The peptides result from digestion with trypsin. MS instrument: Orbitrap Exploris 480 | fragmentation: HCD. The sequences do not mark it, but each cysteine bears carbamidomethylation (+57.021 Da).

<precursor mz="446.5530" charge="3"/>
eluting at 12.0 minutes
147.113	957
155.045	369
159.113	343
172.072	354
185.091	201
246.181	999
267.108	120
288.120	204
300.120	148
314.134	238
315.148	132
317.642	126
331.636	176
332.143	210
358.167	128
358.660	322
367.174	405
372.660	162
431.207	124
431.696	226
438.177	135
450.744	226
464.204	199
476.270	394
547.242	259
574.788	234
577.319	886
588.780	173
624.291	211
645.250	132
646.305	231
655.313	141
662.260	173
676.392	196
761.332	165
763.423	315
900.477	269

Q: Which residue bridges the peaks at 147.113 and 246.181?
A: Gap 99.068: valine (V), residue mass 99.068.

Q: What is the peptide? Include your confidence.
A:
1. GNEHHSVTTEVK (0.99)

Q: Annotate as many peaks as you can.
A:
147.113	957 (y1)
155.045	369 (b2-NH3)
159.113	343 (?)
172.072	354 (b2)
185.091	201 (?)
246.181	999 (y2)
267.108	120 (int(EH))
288.120	204 (b5^2)
300.120	148 (?)
314.134	238 (int(TTE-H2O))
315.148	132 (?)
317.642	126 (?)
331.636	176 (b6^2)
332.143	210 (int(TTE))
358.167	128 (?)
358.660	322 (?)
367.174	405 (?)
372.660	162 (b7-NH3^2)
431.207	124 (?)
431.696	226 (b8^2)
438.177	135 (b4)
450.744	226 (y8^2)
464.204	199 (?)
476.270	394 (y4)
547.242	259 (?)
574.788	234 (y10-H2O^2)
577.319	886 (y5)
588.780	173 (?)
624.291	211 (?)
645.250	132 (?)
646.305	231 (?)
655.313	141 (?)
662.260	173 (b6)
676.392	196 (y6)
761.332	165 (b7)
763.423	315 (y7)
900.477	269 (y8)

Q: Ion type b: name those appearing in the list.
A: b2, b4, b5, b6, b7 and b8.

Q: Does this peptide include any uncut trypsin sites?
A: Missed sites: 0.

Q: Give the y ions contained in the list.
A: y1, y2, y4, y5, y6, y7 and y8.